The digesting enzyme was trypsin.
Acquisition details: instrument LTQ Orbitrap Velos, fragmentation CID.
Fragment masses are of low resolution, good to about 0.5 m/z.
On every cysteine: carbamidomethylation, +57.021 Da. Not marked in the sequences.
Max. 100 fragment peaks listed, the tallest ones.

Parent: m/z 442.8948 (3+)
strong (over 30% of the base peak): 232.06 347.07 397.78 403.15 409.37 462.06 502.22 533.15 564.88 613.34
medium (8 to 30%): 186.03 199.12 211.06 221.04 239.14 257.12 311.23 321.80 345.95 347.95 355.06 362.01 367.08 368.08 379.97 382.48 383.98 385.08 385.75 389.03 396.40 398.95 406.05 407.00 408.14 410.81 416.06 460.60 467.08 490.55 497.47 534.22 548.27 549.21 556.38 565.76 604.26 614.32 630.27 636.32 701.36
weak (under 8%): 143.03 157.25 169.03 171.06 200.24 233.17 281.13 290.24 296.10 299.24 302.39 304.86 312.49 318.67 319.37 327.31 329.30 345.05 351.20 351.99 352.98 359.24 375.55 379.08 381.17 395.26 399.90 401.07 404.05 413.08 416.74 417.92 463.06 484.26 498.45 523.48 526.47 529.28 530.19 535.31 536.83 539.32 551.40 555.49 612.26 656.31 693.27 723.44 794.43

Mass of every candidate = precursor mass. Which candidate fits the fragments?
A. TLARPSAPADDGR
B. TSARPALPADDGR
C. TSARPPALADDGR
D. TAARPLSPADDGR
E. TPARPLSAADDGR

E, sequence TPARPLSAADDGR.

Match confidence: 0.99
Fragment assignments: 409.37 -> y12^3, 564.88 -> y11^2, 613.34 -> y12^2, 403.15 -> y8^2, 533.15 -> y5, 462.06 -> y4, 347.07 -> y3, 397.78 -> b8^2, 232.06 -> y2, 548.27 -> b11^2, 534.22 -> y5 iso1, 345.95 -> y7^2, 604.26 -> y6, 636.32 -> b6, 199.12 -> b2, 723.44 -> b7, 463.06 -> y4 iso1, 794.43 -> b8, 171.06 -> a2